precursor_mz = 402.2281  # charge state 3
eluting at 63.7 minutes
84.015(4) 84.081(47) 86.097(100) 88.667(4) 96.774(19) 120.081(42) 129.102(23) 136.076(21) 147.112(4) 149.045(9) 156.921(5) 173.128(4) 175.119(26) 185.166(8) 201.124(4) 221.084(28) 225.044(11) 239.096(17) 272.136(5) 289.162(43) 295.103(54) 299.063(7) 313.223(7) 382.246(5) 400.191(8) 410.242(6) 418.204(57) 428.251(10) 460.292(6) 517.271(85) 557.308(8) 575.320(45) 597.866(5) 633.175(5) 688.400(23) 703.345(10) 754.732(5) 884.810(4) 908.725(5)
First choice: KAIDFLVENR (99%)
Mods: none
Calculated mass: 1203.6612 Da
Share of listed intensity explained: 66%
Bonds covered: 7 of 9
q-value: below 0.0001
Source protein: Trigger factor (tig, P80698)
Observed mass: 1203.662 Da
Ions assigned:
84.015(4) [?] 84.081(47) [Imm-K-NH3] 86.097(100) [Imm-L/I] 88.667(4) [?] 96.774(19) [?] 120.081(42) [Imm-F] 129.102(23) [?] 136.076(21) [?] 147.112(4) [?] 149.045(9) [?] 156.921(5) [?] 173.128(4) [?] 175.119(26) [y1] 185.166(8) [?] 201.124(4) [?] 221.084(28) [?] 225.044(11) [?] 239.096(17) [?] 272.136(5) [y2-NH3] 289.162(43) [y2] 295.103(54) [?] 299.063(7) [?] 313.223(7) [b3] 382.246(5) [?] 400.191(8) [y3-H2O] 410.242(6) [b4-H2O] 418.204(57) [y3] 428.251(10) [b4] 460.292(6) [?] 517.271(85) [y4] 557.308(8) [b5-H2O] 575.320(45) [b5] 597.866(5) [?] 633.175(5) [?] 688.400(23) [b6] 703.345(10) [?] 754.732(5) [?] 884.810(4) [?] 908.725(5) [?]

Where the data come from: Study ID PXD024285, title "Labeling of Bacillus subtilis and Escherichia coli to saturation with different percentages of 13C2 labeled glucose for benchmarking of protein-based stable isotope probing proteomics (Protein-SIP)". Species listed for the study: Escherichia coli and Bacillus subtilis subsp. subtilis 6051-HGW. Experimental condition: strain: ATCC 6051; material: cells; medium: Bacillus minimal medium with glucose; treatment: glucose-2-13C labeling; dose: 0% 13C2 glucose (natural abundance). Proteolytic enzyme: trypsin. Instrument: Q Exactive Plus; fragmentation: HCD.